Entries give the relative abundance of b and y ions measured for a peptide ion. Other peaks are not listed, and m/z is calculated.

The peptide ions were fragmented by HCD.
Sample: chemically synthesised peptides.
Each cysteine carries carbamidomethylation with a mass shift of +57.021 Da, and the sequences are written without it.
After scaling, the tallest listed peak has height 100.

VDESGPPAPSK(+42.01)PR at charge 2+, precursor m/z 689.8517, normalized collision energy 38
• [175.119, 4%] = y1
• [215.103, 30%] = b2
• [272.172, 23%] = y2
• [344.145, 6%] = b3
• [349.203, 2%] = y6^2+
• [397.730, 17%] = y7^2+
• [442.277, 5%] = y3
• [446.256, 71%] = y8^2+
• [488.199, 1%] = b5
• [529.309, 6%] = y4
• [626.362, 100%] = y5
• [697.399, 22%] = y6
• [794.452, 79%] = y7
• [891.505, 46%] = y8
• [948.526, 28%] = y9
• [1035.558, 19%] = y10
• [1164.601, 2%] = y11
• [1279.628, 2%] = y12

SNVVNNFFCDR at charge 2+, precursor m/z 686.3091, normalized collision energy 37
• [175.119, 23%] = y1
• [202.082, 100%] = b2
• [290.146, 4%] = y2
• [301.151, 27%] = b3
• [400.219, 1%] = b4
• [450.177, 11%] = y3
• [597.245, 16%] = y4
• [744.313, 14%] = y5
• [858.356, 13%] = y6
• [972.399, 41%] = y7
• [1071.468, 33%] = y8
• [1170.536, 6%] = y9

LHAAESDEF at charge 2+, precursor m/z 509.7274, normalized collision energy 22
• [166.086, 72%] = y1
• [251.150, 4%] = b2
• [295.129, 7%] = y2
• [322.187, 3%] = b3
• [362.667, 5%] = b7^2+
• [393.224, 4%] = b4
• [410.156, 1%] = y3
• [427.188, 12%] = b8^2+
• [497.188, 2%] = y4
• [522.267, 14%] = b5
• [609.299, 7%] = b6
• [724.326, 41%] = b7
• [853.369, 100%] = b8

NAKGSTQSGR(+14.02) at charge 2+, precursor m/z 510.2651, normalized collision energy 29
• [186.087, 15%] = b2
• [189.135, 5%] = y1
• [314.182, 4%] = b3
• [333.188, 3%] = y3
• [371.204, 4%] = b4
• [417.725, 68%] = y8^2+
• [453.244, 23%] = y9^2+
• [458.236, 16%] = b5
• [461.247, 4%] = y4
• [562.294, 7%] = y5
• [649.326, 18%] = y6
• [706.348, 100%] = y7
• [834.443, 23%] = y8
• [905.480, 2%] = y9

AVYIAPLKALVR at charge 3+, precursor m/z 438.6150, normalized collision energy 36
• [171.113, 19%] = b2
• [175.119, 18%] = y1
• [274.187, 5%] = y2
• [293.705, 6%] = y5^2+
• [334.176, 1%] = b3
• [350.247, 5%] = y6^2+
• [387.271, 11%] = y3
• [398.774, 61%] = y7^2+
• [434.292, 33%] = y8^2+
• [458.309, 43%] = y4
• [490.834, 2%] = y9^2+
• [572.366, 2%] = y10^2+
• [586.404, 69%] = y5
• [699.488, 39%] = y6
• [796.540, 100%] = y7
• [867.577, 69%] = y8
• [980.661, 7%] = y9

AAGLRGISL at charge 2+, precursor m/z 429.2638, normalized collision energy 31
• [132.102, 25%] = y1
• [143.081, 20%] = b2
• [200.103, 3%] = b3
• [219.134, 33%] = y2
• [526.310, 7%] = b6
• [545.341, 8%] = y5
• [639.394, 19%] = b7
• [658.425, 6%] = y6
• [715.446, 100%] = y7
• [726.426, 17%] = b8
• [786.483, 26%] = y8

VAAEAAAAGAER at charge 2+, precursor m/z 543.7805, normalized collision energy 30
• [171.113, 71%] = b2
• [175.119, 7%] = y1
• [242.150, 38%] = b3
• [287.651, 2%] = y6^2+
• [304.162, 2%] = y2
• [358.688, 2%] = y8^2+
• [371.193, 21%] = b4
• [375.199, 5%] = y3
• [423.209, 2%] = y9^2+
• [432.220, 44%] = y4
• [442.230, 13%] = b5
• [458.728, 4%] = y10^2+
• [503.257, 54%] = y5
• [513.267, 11%] = b6
• [574.294, 78%] = y6
• [584.304, 6%] = b7
• [645.331, 95%] = y7
• [655.341, 2%] = b8
• [716.369, 100%] = y8
• [845.411, 50%] = y9
• [916.448, 73%] = y10
• [987.485, 17%] = y11

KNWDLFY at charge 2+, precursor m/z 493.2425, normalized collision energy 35
• [182.081, 100%] = y1
• [243.145, 5%] = b2
• [329.150, 19%] = y2
• [429.224, 5%] = b3
• [544.251, 19%] = b4
• [657.336, 33%] = b5
• [804.404, 11%] = b6

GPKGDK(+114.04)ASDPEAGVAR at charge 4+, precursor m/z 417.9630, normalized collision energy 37
• [155.081, 12%] = b2
• [173.116, 2%] = y3^2+
• [175.119, 36%] = y1
• [246.156, 41%] = y2
• [283.176, 8%] = b3
• [340.198, 4%] = b4
• [345.224, 17%] = y3
• [349.185, 4%] = b6^2+
• [350.193, 4%] = y7^2+
• [384.704, 5%] = b7^2+
• [402.246, 100%] = y4
• [428.220, 2%] = b8^2+
• [442.209, 1%] = b13^3+
• [455.225, 14%] = b5
• [473.283, 88%] = y5
• [485.733, 9%] = b9^2+
• [486.741, 1%] = y10^2+
• [534.259, 3%] = b10^2+
• [598.781, 2%] = b11^2+
• [602.326, 9%] = y6
• [697.363, 7%] = b6
• [699.378, 4%] = y7
• [768.400, 6%] = b7
• [855.432, 5%] = b8
• [970.459, 8%] = b9

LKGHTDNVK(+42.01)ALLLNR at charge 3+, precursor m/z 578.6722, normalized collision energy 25
• [242.186, 6%] = b2
• [289.162, 7%] = y2
• [314.711, 6%] = y5^2+
• [402.246, 32%] = y3
• [433.230, 22%] = b8^2+
• [435.282, 19%] = y7^2+
• [484.816, 7%] = y8^2+
• [515.330, 58%] = y4
• [518.283, 100%] = b9^2+
• [553.801, 84%] = b10^2+
• [610.343, 66%] = b11^2+
• [628.414, 62%] = y5
• [666.885, 27%] = b12^2+
• [699.451, 96%] = y6
• [746.915, 16%] = y13^2+
• [766.384, 7%] = b7
• [865.453, 18%] = b8
• [869.557, 35%] = y7
• [1035.558, 4%] = b9
• [1106.595, 7%] = b10

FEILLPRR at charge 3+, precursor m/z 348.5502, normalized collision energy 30
• [175.119, 39%] = y1
• [214.640, 16%] = y3^2+
• [271.182, 21%] = y4^2+
• [277.118, 11%] = b2
• [327.724, 36%] = y5^2+
• [331.220, 1%] = y2
• [384.266, 100%] = y6^2+
• [428.273, 37%] = y3
• [448.787, 85%] = y7^2+
• [541.357, 17%] = y4
• [654.441, 17%] = y5

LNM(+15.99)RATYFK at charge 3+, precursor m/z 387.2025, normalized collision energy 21
• [147.113, 4%] = y1
• [228.134, 3%] = b2
• [294.181, 3%] = y2
• [393.219, 2%] = y6^2+
• [457.245, 3%] = y3
• [466.737, 22%] = y7^2+
• [507.247, 1%] = b8^2+
• [523.758, 100%] = y8^2+
• [558.292, 2%] = y4
• [866.419, 2%] = b7

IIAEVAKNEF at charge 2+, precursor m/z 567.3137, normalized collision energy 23
• [166.086, 18%] = y1
• [227.175, 46%] = b2
• [295.129, 2%] = y2
• [298.213, 10%] = b3
• [354.190, 2%] = y6^2+
• [427.255, 10%] = b4
• [454.230, 2%] = y8^2+
• [484.774, 6%] = b9^2+
• [510.772, 4%] = y9^2+
• [526.324, 7%] = b5
• [537.267, 8%] = y4
• [597.361, 3%] = b6
• [608.304, 17%] = y5
• [707.372, 17%] = y6
• [836.415, 15%] = y7
• [907.452, 100%] = y8
• [968.541, 14%] = b9
• [1020.536, 4%] = y9

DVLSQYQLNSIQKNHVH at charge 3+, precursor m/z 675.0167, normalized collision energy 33
• [156.077, 100%] = y1
• [215.103, 42%] = b2
• [255.145, 11%] = y2
• [328.187, 10%] = b3
• [392.204, 4%] = y3
• [415.219, 3%] = b4
• [506.247, 5%] = y4
• [538.783, 4%] = y9^2+
• [595.325, 3%] = y10^2+
• [634.342, 5%] = y5
• [659.355, 4%] = y11^2+
• [740.886, 10%] = y12^2+
• [762.401, 8%] = y6
• [848.432, 16%] = y14^2+
• [904.974, 7%] = y15^2+
• [934.487, 3%] = b16^2+
• [962.517, 5%] = y8
• [1076.560, 11%] = y9
• [1189.644, 7%] = y10